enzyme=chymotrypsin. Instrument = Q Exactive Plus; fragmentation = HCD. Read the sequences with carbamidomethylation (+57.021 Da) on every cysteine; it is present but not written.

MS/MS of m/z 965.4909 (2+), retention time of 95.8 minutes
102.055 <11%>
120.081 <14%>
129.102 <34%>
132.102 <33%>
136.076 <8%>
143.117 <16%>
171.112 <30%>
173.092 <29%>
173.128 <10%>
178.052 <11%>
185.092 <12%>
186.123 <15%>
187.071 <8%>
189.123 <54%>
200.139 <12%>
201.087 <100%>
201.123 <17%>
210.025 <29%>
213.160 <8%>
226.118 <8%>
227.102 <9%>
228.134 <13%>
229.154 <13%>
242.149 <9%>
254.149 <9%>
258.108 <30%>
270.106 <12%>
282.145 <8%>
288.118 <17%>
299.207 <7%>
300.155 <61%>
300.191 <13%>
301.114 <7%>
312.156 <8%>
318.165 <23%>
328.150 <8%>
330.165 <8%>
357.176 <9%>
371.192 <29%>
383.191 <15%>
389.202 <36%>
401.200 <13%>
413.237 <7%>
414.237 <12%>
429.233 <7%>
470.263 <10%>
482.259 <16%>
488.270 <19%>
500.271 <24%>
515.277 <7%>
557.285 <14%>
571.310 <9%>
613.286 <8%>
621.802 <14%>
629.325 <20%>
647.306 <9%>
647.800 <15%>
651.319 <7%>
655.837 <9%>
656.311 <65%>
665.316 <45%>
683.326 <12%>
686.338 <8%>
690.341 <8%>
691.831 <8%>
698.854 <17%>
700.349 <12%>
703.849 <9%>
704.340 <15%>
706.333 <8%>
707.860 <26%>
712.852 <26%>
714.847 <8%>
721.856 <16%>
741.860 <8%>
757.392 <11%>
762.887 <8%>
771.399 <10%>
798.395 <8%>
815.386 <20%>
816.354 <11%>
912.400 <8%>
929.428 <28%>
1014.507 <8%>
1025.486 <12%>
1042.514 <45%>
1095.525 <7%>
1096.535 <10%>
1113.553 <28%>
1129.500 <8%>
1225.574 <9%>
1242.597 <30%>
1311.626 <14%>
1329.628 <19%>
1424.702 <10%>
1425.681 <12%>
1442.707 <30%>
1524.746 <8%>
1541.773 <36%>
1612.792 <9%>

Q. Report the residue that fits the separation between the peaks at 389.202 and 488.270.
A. That is a gap of 99.068, so it matches valine (V) (residue mass 99.068).

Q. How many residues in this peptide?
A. Residue count: 19.

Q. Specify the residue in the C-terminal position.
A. Leucine or isoleucine (L/I).

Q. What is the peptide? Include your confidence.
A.
1. LGKDTNGENIAESLVAEGL (0.99)

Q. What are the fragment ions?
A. 132.102 [y1+] | 189.123 [y2+] | 318.165 [y3+] | 389.202 [y4+] | 488.270 [y5+] | 171.112 [b2+] | 299.207 [b3+] | 414.237 [b4+] | 515.277 [b5+] | 629.325 [b6+] | 686.338 [b7+] | 815.386 [b8+] | 929.428 [b9+] | 1042.514 [b10+] | 1113.553 [b11+] | 557.285 [b11++] | 1242.597 [b12+] | 621.802 [b12++] | 1329.628 [b13+] | 665.316 [b13++] | 1442.707 [b14+] | 721.856 [b14++] | 1541.773 [b15+] | 771.399 [b15++] | 300.155 [y3-H2O+] | 371.192 [y4-H2O+] | 470.263 [y5-H2O+] | 912.400 [b9-NH3+] | 1025.486 [b10-NH3+] | 1096.535 [b11-NH3+] | 1225.574 [b12-NH3+] | 613.286 [b12-NH3++] | 1311.626 [b13-H2O+] | 656.311 [b13-H2O++] | 1424.702 [b14-H2O+] | 1425.681 [b14-NH3+] | 712.852 [b14-H2O++] | 1524.746 [b15-NH3+] | 762.887 [b15-NH3++] | 798.395 [b16-NH3++] | 143.117 [a2+] | 173.092 [internal AE-CO] | 173.128 [internal SL-CO] | 186.123 [internal GK] | 187.071 [internal GE] | 200.139 [internal NI-CO] | 201.087 [internal AE] | 201.123 [internal SL] | 213.160 [internal LV] | 228.134 [internal NI] | 258.108 [internal AEG] | 270.106 [internal AES-H2O] | 288.118 [internal AES] | 300.191 [internal SLV] | 301.114 [internal NGE] | 312.156 [internal ESL-H2O] | 330.165 [internal ESL] | 357.176 [internal ENI] | 401.200 [internal IAES] | 413.237 [internal LVAE] | 429.233 [internal ESLV] | 102.055 [immonium E]

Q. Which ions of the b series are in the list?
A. b2, b3, b4, b5, b6, b7, b8, b9, b10, b11, b12, b13, b14 and b15.

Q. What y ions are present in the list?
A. y1, y2, y3, y4 and y5.

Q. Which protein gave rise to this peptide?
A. Staphylococcal nuclease domain-containing protein 1 (SND1, Q7KZF4), residues 114 to 132.